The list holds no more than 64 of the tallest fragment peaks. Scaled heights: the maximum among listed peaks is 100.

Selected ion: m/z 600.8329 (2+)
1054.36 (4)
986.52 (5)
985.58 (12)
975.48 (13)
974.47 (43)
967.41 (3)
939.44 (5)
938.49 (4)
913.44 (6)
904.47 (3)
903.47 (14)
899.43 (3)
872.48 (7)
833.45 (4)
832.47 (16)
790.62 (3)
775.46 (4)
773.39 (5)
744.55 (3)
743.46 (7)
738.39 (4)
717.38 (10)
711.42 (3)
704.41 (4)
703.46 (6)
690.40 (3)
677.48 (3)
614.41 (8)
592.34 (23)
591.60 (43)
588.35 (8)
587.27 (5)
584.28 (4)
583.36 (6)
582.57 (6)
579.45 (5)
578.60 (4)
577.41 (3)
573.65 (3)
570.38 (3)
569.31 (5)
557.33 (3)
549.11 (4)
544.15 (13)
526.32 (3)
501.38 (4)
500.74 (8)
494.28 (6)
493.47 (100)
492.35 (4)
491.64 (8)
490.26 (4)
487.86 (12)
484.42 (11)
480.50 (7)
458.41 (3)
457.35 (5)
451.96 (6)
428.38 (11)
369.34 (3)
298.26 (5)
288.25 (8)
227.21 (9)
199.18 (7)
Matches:
1. ILAADINSDLR, 0.99
Molecular formula: C51H89N15O18
Calculated mass: 1199.6510 Da
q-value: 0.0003
Protein: Integrin alpha first immunoglubulin-like domain-containing protein (A0A8W8MF58)
Residues: 423-433
Precursor neutral mass: 1199.651 Da
Peak labels: 974.47 -> y9 | 591.60 -> precursor-H2O²⁺ | 832.47 -> y7 | 903.47 -> y8 | 544.15 -> y10²⁺ | 975.48 -> y9+i | 487.86 -> y9²⁺ | 484.42 -> b5 | 717.38 -> y6 | 227.21 -> b2 | 288.25 -> y2 | 199.18 -> a2 | 913.44 -> b9 | 579.45 -> b6-H2O | 298.26 -> b3 | 587.27 -> y5-NH3 | 490.26 -> y4 | 833.45 -> y7+i | 711.42 -> b7 | 904.47 -> y8+i | 369.34 -> b4

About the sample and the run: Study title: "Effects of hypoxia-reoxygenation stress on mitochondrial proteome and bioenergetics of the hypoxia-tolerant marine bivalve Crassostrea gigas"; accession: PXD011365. Sampled organism(s): Magallana gigas. Conditions of this sample: material: gill mitochondria; extract: phosphoprotein-enriched mitochondrial proteins. Digestion protease: trypsin. The spectra were recorded with CID fragmentation. Fragments were measured at unit resolution, so match them within 0.5 m/z.